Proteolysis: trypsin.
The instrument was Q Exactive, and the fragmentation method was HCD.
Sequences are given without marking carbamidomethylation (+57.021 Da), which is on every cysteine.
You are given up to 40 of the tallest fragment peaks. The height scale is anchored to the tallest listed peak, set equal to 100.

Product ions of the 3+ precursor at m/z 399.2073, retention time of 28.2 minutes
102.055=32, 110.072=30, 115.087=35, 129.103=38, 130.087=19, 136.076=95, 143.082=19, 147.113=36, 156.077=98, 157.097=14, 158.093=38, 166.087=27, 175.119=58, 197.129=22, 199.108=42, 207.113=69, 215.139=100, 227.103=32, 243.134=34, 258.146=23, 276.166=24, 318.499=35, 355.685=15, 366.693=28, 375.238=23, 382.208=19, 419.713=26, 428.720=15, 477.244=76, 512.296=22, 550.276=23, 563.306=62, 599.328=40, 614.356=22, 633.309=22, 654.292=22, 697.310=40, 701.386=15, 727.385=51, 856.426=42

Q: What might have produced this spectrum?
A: LEPEQSHVTR (99%)

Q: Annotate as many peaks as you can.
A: 102.055 (imm(E)) | 110.072 (imm(H)) | 158.093 (y1-NH3) | 175.119 (y1) | 199.108 (internal-EP-CO) | 215.139 (a2) | 227.103 (internal-EP) | 243.134 (b2) | 276.166 (y2) | 318.499 (y8+++) | 355.685 (y6-NH3++) | 375.238 (y3) | 419.713 (y7-H2O++) | 428.720 (y7++) | 477.244 (y8++) | 512.296 (y4) | 599.328 (y5) | 727.385 (y6) | 856.426 (y7)